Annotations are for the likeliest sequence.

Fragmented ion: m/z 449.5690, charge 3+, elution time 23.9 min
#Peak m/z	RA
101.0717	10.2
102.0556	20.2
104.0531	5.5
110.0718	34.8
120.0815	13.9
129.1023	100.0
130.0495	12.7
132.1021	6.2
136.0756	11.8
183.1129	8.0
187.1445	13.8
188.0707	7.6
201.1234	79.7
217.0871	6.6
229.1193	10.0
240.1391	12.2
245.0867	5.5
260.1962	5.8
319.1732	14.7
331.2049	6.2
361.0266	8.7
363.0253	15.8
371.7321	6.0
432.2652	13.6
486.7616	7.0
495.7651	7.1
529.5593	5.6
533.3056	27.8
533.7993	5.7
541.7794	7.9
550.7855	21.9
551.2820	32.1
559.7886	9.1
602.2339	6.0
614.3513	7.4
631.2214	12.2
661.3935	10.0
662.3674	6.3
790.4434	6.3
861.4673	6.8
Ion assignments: 319.1732 y_3 +GRS, 533.3056 y_5 +TI, 661.3935 y_6 +K, 331.2049 y_6^2, 790.4434 y_7 +E, 495.7651 y_9^2 +EA, 559.7886 y_10^2 +Q, 229.1193 b_2 +DL, 486.7616 y_9-18^2, 550.7855 y_10-18^2, 551.2820 y_10-17^2, 201.1234 a_2, 101.0717 Imm-Q, 102.0556 Imm-E
Likeliest peptide: DLQEAEKTIGRS
Reliability: 0.99
Modifications: none
Molecular formula: C55H95N17O22
Monoisotopic mass: 1345.6838 Da
Matched intensity: 43%
Bond coverage: 6 of 11
From protein: Protein phosphatase 1 regulatory subunit 12A (PPP1R12A, O14974)
Residues the ladder does not order: D1-L2, E4-A5, T8-I9, G10-S12

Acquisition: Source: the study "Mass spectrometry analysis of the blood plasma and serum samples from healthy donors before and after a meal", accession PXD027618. The origin of the sample is Homo sapiens. Experimental condition: material: blood serum; clinical group: healthy; extract: endogenous peptides (below 10 kDa ultrafiltrate, C18 desalted). Digestion enzyme: none used. Analysis was carried out on Q Exactive HF.